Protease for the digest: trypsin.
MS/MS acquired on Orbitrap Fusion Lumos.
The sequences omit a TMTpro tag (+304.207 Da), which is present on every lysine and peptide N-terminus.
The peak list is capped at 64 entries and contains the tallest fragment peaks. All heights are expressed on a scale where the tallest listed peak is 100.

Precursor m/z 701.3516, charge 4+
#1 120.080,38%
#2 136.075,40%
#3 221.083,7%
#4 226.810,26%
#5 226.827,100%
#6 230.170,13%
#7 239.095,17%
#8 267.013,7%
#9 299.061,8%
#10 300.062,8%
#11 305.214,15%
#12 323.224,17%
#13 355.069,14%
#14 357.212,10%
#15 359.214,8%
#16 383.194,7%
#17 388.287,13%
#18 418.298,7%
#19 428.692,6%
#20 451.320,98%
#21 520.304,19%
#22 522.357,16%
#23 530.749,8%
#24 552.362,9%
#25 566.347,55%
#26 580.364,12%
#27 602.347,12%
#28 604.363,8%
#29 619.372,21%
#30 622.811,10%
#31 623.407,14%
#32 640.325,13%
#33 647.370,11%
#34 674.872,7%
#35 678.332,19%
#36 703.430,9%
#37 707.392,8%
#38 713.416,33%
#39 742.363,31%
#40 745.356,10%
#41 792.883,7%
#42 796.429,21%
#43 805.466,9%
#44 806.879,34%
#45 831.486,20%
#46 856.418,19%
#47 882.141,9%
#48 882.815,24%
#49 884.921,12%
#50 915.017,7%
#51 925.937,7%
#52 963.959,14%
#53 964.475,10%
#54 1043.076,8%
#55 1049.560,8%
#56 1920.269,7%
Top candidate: DGYTFVSH[Oxidation]QQEVGTGYFDK
Confidence: 65%
Precursor neutral mass: 2801.377 Da
Peak identities: 451.32 is y1, 566.35 is y2, 136.08 is immonium Y, 120.08 is immonium F, 806.88 is b11²⁺, 713.42 is y3, 742.36 is b10²⁺, 678.33 is b9²⁺, 856.42 is b12²⁺, 305.21 is whole tag, 963.96 is b15²⁺, 640.33 is b3, 884.92 is b13²⁺, 357.21 is y3²⁺